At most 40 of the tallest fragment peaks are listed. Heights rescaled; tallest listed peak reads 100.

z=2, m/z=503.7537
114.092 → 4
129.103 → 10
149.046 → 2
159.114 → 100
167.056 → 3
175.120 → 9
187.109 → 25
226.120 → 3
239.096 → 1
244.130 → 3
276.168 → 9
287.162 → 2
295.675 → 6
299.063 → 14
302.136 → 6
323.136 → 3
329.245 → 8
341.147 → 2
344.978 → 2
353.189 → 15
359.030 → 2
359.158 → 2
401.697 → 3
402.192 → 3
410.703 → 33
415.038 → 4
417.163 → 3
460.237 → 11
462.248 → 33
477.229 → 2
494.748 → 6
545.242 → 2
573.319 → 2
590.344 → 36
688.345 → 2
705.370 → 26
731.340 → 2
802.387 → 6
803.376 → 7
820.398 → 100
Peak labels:
175.120	y1 +R
276.168	y2 +T
462.248	y3 +W
590.344	y4 +K
295.675	y4^2
705.370	y5 +D
353.189	y5^2
820.398	y6 +D
410.703	y6^2
460.237	y7^2 +V
187.109	b2 +SV
302.136	b3 +D
417.163	b4 +D
731.340	b6 +KW
573.319	y4-NH3
287.162	y4-NH3^2
688.345	y5-NH3
802.387	y6-H2O
803.376	y6-NH3
401.697	y6-H2O^2
402.192	y6-NH3^2
159.114	a2
494.748	p-H2O^2
244.130	internal DK
359.158	internal DDK
Interpretation: SVDDKWTR [99%]
Mods: none
Elemental formula: C43H67N13O15
Theoretical neutral mass: 1005.4880 Da
Error: +4.9 ppm
Matched intensity: 88%
From protein: Glutamyl aminopeptidase (ENPEP, Q07075)
Position in protein: 266-273
Measured neutral mass: 1005.493 Da
Residues the ladder does not order: none

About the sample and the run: organism=Homo sapiens. The peptide ions were fragmented by HCD.